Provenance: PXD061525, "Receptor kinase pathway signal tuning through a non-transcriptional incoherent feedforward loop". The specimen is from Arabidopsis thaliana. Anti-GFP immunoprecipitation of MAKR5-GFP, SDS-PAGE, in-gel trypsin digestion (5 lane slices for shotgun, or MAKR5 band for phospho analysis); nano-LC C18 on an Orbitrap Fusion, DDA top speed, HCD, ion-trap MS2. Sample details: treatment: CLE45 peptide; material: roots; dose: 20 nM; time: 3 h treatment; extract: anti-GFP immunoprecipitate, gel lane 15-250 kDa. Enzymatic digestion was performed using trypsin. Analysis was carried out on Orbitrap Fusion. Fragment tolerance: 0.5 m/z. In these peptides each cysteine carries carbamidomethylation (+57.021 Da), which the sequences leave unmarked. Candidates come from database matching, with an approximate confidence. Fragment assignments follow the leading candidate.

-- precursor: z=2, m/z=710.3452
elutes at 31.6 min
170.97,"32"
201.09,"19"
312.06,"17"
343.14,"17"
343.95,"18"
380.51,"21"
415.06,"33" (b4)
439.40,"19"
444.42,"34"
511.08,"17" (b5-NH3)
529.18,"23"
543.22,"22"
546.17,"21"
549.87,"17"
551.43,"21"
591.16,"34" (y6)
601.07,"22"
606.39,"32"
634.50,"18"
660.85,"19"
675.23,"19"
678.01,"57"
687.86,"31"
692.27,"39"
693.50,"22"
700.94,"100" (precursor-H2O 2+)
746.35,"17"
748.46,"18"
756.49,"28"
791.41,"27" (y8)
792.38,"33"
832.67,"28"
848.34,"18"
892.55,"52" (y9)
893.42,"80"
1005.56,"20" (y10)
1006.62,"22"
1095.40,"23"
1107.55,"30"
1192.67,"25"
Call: ANNDITSITSNGGR
ID confidence: high, 90%
Competing matches: none found
Modifications: none | Formula: C55H94N20O24 | Calculated monoisotopic mass: 1418.6750 Da | Error: +0.6 ppm | Matched intensity: 25% | Bonds covered: 4 of 13 | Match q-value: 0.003